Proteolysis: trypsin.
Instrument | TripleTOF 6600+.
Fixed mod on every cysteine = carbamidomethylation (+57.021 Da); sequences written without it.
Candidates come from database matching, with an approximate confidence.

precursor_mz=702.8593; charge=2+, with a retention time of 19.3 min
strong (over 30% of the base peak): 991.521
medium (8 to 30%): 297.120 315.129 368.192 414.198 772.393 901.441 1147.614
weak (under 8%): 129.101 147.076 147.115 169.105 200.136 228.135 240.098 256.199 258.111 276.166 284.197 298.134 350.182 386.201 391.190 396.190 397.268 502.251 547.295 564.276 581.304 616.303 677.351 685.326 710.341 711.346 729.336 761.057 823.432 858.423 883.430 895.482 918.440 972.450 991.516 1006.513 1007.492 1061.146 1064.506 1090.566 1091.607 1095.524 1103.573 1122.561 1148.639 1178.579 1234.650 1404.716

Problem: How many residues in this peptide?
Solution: Length: 13 residues.

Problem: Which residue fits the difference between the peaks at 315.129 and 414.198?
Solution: The difference is 99.069, which corresponds to valine (V), residue mass 99.068.

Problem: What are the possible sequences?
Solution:
1. EQGVPAIYGVDTR: high

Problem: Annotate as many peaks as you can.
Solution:
- b2-H2O, 240.098
- b2, 258.111
- y2, 276.166
- b3-H2O, 297.120
- b3, 315.129
- a4, 386.201
- y3, 391.190
- b4-H2O, 396.190
- b4, 414.198
- b6-H2O, 564.276
- b7-H2O, 677.351
- y6, 710.341
- y7, 823.432
- b8, 858.423
- y9, 991.521
- y11, 1147.614
- precursor, 1404.716